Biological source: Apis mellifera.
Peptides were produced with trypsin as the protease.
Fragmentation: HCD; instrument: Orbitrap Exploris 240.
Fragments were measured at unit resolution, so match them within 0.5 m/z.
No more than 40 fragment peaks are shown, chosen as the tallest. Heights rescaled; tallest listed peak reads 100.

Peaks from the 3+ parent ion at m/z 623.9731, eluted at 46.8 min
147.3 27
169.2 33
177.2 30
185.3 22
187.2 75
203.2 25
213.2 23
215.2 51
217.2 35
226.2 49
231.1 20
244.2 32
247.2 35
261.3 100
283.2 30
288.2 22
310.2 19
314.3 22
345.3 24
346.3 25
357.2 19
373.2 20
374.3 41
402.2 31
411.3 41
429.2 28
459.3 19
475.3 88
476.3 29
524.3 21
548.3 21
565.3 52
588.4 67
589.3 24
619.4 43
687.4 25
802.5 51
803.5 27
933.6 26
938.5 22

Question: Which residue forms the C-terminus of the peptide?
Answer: K (lysine).

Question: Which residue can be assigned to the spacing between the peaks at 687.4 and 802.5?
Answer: Measured gap 115.1 versus residue mass 115.0: a match to aspartate (D).

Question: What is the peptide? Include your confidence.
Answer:
#1 TDANYPAGFMDVITINK - 0.99

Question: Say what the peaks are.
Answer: 147.3 = y1; 217.2 = b2; 244.2 = y2-NH3; 261.3 = y2; 283.2 = b5 2+; 288.2 = b3; 357.2 = y3-NH3; 374.3 = y3; 402.2 = b4; 475.3 = y4; 476.3 = y4 iso1; 548.3 = b5-NH3; 565.3 = b5; 588.4 = y5; 589.3 = y5 iso1; 687.4 = y6; 802.5 = y7; 803.5 = y7 iso1; 933.6 = y8

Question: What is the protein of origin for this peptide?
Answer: 40S ribosomal protein S4 (550651, A0A7M7RA30), residues 78 to 94.

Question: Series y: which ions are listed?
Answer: y1, y2, y3, y4, y5, y6, y7 and y8.